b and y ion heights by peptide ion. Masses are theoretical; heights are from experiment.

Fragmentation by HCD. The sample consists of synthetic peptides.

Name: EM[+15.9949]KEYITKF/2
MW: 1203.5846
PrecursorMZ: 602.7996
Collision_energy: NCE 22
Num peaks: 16
166.09 18 y1
277.09 20 b2
294.18 45 y2
395.23 42 y3
464.76 7 y7(2+)
508.31 13 y4
520.26 100 b8(2+)
534.22 9 b4
538.28 62 y8(2+)
671.38 22 y5
697.29 9 b5
800.42 21 y6
810.37 27 b6
911.42 36 b7
928.51 42 y7
1039.51 6 b8

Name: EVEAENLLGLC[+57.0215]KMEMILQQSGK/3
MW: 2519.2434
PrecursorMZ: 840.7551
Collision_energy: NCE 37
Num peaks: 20
147.11 31 y1
204.13 46 y2
229.12 69 b2
291.17 96 y3
358.16 23 b3
419.22 61 y4
429.20 8 b4
547.28 60 y5
660.37 100 y6
726.85 9 y12(2+)
773.45 35 y7
868.45 10 y15(2+)
904.49 40 y8
1033.53 31 y9
1146.57 8 y20(2+)
1164.58 40 y10
1292.67 17 y11
1452.70 18 y12
1622.81 20 y14
1735.89 8 y15

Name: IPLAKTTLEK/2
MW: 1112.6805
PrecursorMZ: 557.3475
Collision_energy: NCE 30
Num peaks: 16
147.11 6 y1
211.14 12 b2
276.16 2 y2
324.23 2 b3
395.27 1 b4
452.28 5 y8(2+)
490.29 1 y4
500.81 100 y9(2+)
591.33 4 y5
719.43 5 y6
725.46 2 b7
790.47 15 y7
838.54 1 b8
903.55 15 y8
967.58 2 b9
1000.60 8 y9